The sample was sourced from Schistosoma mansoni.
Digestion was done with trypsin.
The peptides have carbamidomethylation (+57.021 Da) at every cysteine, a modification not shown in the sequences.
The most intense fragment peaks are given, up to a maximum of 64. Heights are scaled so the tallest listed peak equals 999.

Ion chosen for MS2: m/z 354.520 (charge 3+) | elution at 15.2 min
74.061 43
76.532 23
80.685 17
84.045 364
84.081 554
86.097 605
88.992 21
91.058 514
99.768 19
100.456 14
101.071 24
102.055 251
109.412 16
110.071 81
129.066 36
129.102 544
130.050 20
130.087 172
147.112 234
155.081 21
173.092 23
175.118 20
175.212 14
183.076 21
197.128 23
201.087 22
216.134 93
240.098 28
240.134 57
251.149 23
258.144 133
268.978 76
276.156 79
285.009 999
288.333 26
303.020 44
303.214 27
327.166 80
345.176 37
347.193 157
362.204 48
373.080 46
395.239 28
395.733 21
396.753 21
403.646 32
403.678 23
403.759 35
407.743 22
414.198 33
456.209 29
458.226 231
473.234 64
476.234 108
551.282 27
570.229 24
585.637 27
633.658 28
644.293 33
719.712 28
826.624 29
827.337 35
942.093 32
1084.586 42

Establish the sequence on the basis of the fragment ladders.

Charge 3+ and m/z 354.520 put the neutral mass of the precursor at 1060.538 Da.

y ladder, starting at 19.018 for water plus a proton, read from the C-terminus:
y1 147.112: +128.094 = K
y2 276.156: +129.044 = E
y3 347.193: +71.037 = A
y4 476.234: +129.041 = E
Step from the last y ion to MH+: 585.31 = a gap (residues unknown)

Reading from the N-terminal end, the b series starts at a proton (1.007):
b2 216.134: +215.127 = possibly K + S
b3 345.176: +129.042 = E
b4 473.234: +128.058 = Q

Joining the ladders at b 473.234 and y 476.234: 113.08 = L/I

These singly charged ions give only part of the sequence: <gap 215.127>EQLEAEK. L = Leu or Ile.

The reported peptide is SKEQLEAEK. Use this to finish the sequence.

215.127: SK, 215.127 by calculation
The peptide's calculated mass is 1060.540 Da.

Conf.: 99%
Labelled peaks: 74.061 [y1^2] | 84.045 [imm. E-18] | 84.081 [imm. K-17] | 86.097 [imm. L/I] | 101.071 [imm. Q] | 102.055 [imm. E] | 129.102 [y1-18] | 130.087 [y1-17] | 147.112 [y1] | 173.092 [b3^2] | 216.134 [b2] | 258.144 [y2-18] | 276.156 [y2] | 327.166 [b3-18] | 345.176 [b3] | 347.193 [y3] | 456.209 [b4-17] | 458.226 [b8^2] | 473.234 [b4] | 476.234 [y4]